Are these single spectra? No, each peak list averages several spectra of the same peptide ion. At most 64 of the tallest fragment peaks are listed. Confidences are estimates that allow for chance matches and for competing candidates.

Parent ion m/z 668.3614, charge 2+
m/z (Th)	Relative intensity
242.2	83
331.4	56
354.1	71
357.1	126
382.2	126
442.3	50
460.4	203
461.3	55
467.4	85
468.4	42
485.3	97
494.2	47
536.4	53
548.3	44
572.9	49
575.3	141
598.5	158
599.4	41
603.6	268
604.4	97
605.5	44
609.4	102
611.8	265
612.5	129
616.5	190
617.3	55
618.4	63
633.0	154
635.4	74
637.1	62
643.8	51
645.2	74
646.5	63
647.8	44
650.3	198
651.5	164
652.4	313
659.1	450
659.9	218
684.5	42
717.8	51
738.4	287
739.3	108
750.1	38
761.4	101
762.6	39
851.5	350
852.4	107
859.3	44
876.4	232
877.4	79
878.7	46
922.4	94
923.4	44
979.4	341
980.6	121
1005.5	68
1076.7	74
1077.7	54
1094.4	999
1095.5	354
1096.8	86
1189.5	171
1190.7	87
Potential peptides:
1. LKDGALYDEALK (0.99)
Modifications: none; Theoretical neutral mass: 1334.7082 Da; Bonds covered: 10 of 11; Protein's organism: Escherichia coli
Marked peaks: 242.2 = b2, 331.4 = y3, 357.1 = b3, 442.3 = y4-H2O, 460.4 = y4, 461.3 = y4 M+1, 467.4 = b5-H2O, 485.3 = b5, 575.3 = y5, 598.5 = b6, 599.4 = b6 M+1, 611.8 = y11++, 659.1 = prec-H2O++, 738.4 = y6, 739.3 = y6 M+1, 761.4 = b7, 762.6 = b7 M+1, 851.5 = y7, 852.4 = y7 M+1, 859.3 = b8-NH3, 876.4 = b8, 877.4 = b8 M+1, 922.4 = y8, 923.4 = y8 M+1, 979.4 = y9, 980.6 = y9 M+1, 1005.5 = b9, 1094.4 = y10, 1095.5 = y10 M+1, 1189.5 = b11, 1190.7 = b11 M+1

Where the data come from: This sample is of Escherichia coli origin. The technique used to fragment the peptides was CID. Fragment m/z values are accurate only to about 0.5.